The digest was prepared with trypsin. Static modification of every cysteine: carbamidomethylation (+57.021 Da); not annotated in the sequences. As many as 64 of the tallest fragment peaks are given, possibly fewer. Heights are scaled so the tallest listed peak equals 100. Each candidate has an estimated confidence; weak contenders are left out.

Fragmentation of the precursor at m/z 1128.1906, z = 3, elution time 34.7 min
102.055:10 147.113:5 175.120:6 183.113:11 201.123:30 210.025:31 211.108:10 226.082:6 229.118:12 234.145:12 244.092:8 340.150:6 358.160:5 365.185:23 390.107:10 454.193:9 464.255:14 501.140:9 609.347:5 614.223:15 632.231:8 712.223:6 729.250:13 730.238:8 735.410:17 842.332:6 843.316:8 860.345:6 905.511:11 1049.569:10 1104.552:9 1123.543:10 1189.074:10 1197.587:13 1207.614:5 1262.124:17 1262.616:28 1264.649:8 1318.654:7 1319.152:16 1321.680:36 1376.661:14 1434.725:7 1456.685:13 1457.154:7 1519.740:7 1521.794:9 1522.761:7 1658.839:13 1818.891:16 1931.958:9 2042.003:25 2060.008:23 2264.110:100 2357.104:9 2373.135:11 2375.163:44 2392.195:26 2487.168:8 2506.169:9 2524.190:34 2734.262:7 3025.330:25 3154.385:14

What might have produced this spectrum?
EVENCDLMQGFQLCHSLGGGTGSGLGTLVMSK
Confidence in the match: 0.99

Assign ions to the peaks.
ion	m/z
a(1)+	102.055
y(1)+	147.113
a(2)+	201.123
b(2)-H2O+	211.108
int EN-H2O	226.082
b(2)+	229.118
y(2)+	234.145
int EN	244.092
b(3)-H2O+	340.150
b(3)+	358.160
y(3)+	365.185
int NCD	390.107
b(4)-H2O+	454.193
y(4)+	464.255
b(5)-H2O+	614.223
b(5)+	632.231
b(6)-H2O+	729.250
b(6)-NH3+	730.238
y(7)+	735.410
b(7)-H2O+	842.332
b(7)-NH3+	843.316
b(7)+	860.345
y(9)+	905.511
y(11)+	1049.569
y(23)-H2O++	1123.543
y(13)+	1207.614
y(25)++	1262.124
y(25)++ 13C	1262.616
y(14)+	1264.649
y(26)++	1318.654
y(26)++ 13C	1319.152
y(15)+	1321.680
y(17)+	1521.794
y(18)+	1658.839
y(19)+	1818.891
y(20)+	1931.958
y(21)-H2O+	2042.003
y(21)+	2060.008
y(23)+	2264.110
y(24)-NH3+	2375.163
y(24)+	2392.195
y(25)-NH3+	2506.169
y(27)-NH3+	2734.262
y(30)+	3154.385

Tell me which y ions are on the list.
y1, y2, y3, y4, y7, y9, y11, y13, y14, y15, y17, y18, y19, y20, y21, y23, y24, y25, y26 and y30.

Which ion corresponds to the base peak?
The ion y(23)+ accounts for m/z 2264.110: the last 23 residues (GFQLCHSLGGGTGSGLGTLVMSK), charge 1+.

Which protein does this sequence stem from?
Tubulin beta chain (ACA1_080680, L8HE63), residues 149 to 180.

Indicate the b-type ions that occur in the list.
b2, b3, b5 and b7.